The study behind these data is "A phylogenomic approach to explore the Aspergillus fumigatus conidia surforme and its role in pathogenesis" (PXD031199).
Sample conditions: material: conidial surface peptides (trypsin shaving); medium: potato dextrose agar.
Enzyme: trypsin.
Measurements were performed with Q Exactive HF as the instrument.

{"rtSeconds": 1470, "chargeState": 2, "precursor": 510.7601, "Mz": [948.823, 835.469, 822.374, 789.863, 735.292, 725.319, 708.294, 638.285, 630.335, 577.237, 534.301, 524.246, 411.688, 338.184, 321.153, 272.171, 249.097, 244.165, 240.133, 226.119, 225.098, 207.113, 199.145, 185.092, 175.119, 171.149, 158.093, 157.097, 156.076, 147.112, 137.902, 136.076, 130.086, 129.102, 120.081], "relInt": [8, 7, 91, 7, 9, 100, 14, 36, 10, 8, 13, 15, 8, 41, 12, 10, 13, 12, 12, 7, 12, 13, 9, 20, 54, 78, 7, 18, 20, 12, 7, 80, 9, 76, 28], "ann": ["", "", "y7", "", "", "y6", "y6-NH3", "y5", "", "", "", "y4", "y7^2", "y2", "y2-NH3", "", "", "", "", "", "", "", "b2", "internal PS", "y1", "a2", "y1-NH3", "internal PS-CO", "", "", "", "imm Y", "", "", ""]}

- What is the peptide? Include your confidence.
  VVPSNGEYR (near certain)

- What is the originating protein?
  Uncharacterized protein (NFIA_015410, A1D355, Neosartorya fischeri), residues 110 to 118.

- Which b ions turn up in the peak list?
  b2.